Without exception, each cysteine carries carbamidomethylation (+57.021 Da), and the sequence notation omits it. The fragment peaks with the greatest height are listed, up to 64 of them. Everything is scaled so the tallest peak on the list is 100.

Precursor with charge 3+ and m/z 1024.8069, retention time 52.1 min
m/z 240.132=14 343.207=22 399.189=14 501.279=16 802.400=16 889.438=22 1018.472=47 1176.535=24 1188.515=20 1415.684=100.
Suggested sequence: NLSETQNDQSAPTAEAPAASAESATESAPAR (prob. 0.90)
Mods: none | Precursor mass error: +2.4 ppm | Matched intensity: 100% | Cleavages seen: 8 of 30 | Source protein: Transcription termination factor Rho (rho, A0A4Y4B8I8) | Cleavage: one end was not made by the enzyme
Matched peaks: 1415.684 is y15, 1018.472 is y10, 1176.535 is y12, 343.207 is y3, 889.438 is y9, 1188.515 is b11, 501.279 is y5, 802.400 is y8, 240.132 is int. APA, 399.189 is int. PTAE

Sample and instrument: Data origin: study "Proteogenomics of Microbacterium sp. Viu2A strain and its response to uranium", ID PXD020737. The sample was sourced from Microbacterium sp. Conditions of this sample: strain: Viu2A. The sample was digested using trypsin. Spectra from Q Exactive HF.